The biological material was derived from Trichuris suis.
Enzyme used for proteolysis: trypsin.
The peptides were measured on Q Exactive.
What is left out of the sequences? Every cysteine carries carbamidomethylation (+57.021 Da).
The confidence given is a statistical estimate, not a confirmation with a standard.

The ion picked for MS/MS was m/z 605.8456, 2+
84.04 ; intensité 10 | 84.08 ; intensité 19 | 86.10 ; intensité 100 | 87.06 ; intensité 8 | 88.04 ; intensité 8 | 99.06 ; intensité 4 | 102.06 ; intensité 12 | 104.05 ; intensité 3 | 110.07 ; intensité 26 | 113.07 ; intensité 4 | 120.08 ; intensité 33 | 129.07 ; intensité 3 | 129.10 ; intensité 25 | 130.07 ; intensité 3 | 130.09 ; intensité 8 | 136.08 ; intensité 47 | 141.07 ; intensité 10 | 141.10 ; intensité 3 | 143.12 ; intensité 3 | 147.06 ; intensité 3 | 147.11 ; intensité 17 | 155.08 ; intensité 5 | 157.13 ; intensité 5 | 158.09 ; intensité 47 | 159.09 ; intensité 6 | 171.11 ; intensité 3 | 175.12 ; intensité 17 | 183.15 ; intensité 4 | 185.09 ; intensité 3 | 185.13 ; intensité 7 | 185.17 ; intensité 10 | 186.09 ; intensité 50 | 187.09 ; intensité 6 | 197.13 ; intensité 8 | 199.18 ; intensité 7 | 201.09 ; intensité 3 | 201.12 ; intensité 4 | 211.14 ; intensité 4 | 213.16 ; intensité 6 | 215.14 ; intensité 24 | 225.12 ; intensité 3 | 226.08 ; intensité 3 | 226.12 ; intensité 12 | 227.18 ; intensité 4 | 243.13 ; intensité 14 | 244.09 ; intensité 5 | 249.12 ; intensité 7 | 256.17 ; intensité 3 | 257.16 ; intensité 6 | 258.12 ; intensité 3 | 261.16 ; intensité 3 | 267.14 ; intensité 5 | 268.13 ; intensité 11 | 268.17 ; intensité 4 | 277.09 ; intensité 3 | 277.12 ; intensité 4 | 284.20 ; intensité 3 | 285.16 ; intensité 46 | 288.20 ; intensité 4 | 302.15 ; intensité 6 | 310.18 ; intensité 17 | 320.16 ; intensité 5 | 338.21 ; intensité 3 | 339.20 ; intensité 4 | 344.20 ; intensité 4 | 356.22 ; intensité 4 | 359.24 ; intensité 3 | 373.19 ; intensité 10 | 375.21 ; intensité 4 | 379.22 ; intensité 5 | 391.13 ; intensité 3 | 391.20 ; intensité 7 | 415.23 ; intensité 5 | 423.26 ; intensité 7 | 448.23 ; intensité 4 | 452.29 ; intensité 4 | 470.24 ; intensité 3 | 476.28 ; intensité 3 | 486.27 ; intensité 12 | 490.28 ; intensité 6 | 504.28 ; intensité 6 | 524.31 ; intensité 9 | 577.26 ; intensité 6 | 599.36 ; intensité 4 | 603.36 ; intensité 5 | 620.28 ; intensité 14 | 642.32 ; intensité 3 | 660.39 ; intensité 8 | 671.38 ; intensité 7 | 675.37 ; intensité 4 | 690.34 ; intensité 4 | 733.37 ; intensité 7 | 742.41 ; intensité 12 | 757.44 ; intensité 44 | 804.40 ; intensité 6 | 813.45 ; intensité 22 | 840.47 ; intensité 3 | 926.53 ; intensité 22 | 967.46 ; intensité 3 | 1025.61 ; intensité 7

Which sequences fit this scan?
NAVLAAFTIYK - 0.99

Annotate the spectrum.
84.08  K-NH3 immonium
86.10  L/I immonium
87.06  a1
120.08  F immonium
129.10  y1-H2O
130.09  y1-NH3
136.08  Y immonium
143.12  internal AV-CO
147.11  y1
157.13  internal LA-CO
158.09  a2
171.11  internal AV
185.13  internal LA
185.17  internal VL-CO
186.09  b2
197.13  internal TI-H2O
213.16  internal VL
215.14  internal TI
249.12  internal FT
256.17  internal LAA
257.16  a3
267.14  b3-H2O
268.13  b3-NH3
284.20  internal AVL
285.16  b3
302.15  internal AFT-H2O
310.18  y2
320.16  internal AFT
391.20  internal AAFT
423.26  y3
524.31  y4
671.38  y5
742.41  y6
813.45  y7
926.53  y8
1025.61  y9
Apparently also in the isolation window: FQTSVPSVYAIGDCIR, charge 3, m/z 604.97; its peaks: y1 175.12, y2 288.20, y3 448.23, y5 620.28, y6 733.37, y7 804.40, y8 967.46